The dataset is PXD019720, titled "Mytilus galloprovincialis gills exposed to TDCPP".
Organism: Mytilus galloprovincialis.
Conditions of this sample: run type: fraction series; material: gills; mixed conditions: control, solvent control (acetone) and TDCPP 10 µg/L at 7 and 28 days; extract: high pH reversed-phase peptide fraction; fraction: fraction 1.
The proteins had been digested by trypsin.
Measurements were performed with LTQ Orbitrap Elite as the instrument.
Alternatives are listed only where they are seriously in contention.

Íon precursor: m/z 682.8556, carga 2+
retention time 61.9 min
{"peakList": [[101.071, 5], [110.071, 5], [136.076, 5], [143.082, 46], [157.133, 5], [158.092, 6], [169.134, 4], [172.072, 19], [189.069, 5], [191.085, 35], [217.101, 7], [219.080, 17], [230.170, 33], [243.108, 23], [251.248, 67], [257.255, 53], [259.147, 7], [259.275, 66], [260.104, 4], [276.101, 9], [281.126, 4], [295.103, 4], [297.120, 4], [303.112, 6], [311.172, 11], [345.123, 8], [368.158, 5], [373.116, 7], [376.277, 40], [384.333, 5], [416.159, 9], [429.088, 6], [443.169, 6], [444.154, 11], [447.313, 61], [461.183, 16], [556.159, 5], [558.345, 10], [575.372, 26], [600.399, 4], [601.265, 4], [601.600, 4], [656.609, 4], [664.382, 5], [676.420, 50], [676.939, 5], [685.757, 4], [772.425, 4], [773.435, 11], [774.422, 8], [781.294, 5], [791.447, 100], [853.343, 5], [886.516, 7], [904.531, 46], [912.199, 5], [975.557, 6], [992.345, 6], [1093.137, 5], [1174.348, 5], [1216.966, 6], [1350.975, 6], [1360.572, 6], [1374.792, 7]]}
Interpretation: SMGNAIDTQAK(tmt), probability 0.99
Modifications: a TMT 6/10/11-plex tag on K11; Elemental formula: C53[13C]4H98N15[15N]O20S; Intensity explained: 56%; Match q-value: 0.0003; Protein's organism: Mytilus galloprovincialis; Neutral mass: 1363.697 Da
Peak annotations: 101.071 = immonium Q | 172.072 = int. GN | 189.069 = int. MG | 191.085 = a2 | 219.080 = b2 | 230.170 = intact tag | 243.108 = int. GNA | 276.101 = b3 | 303.112 = int. MGN | 373.116 = b4-NH3 | 376.277 = y1 | 443.169 = b5-H2O | 444.154 = b5-NH3 | 447.313 = y2 | 461.183 = b5 | 558.345 = y3-NH3 | 575.372 = y3 | 676.420 = y4 | 773.435 = y5-H2O | 774.422 = y5-NH3 | 791.447 = y5 | 886.516 = y6-H2O | 904.531 = y6